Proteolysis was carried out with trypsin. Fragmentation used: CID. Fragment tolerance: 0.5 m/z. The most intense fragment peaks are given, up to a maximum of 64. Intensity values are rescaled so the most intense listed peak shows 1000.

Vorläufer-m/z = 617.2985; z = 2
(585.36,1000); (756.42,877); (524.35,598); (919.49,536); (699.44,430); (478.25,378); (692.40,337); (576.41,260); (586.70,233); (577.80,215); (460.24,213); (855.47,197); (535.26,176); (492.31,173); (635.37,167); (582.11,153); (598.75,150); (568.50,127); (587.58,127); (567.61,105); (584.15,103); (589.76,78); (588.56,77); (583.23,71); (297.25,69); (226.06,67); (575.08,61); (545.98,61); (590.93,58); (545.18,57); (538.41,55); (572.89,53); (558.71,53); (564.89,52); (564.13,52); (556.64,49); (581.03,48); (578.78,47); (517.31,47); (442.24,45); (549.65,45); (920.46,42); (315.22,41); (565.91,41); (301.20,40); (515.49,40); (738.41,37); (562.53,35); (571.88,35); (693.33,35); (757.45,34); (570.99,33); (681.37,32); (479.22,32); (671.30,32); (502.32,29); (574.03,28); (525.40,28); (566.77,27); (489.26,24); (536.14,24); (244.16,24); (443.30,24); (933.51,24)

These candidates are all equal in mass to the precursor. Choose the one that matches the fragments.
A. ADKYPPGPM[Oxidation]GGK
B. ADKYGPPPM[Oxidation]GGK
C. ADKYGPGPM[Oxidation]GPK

C (ADKYGPGPM[Oxidation]GPK).

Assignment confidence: 0.99
What each peak is: 244.16 [y2], 301.20 [y3], 699.44 [y7], 756.42 [y8], 919.49 [y9], 524.35 [y10^2], 582.11 [y11^2], 315.22 [b3], 478.25 [b4], 535.26 [b5], 933.51 [b9], 585.36 [y6-17], 681.37 [y7-18], 738.41 [y8-18], 297.25 [b3-18], 460.24 [b4-18], 517.31 [b5-18], 671.30 [b7-18], 479.22 [b4 M+1], 536.14 [b5 M+1], 757.45 [y8 M+1], 920.46 [y9 M+1]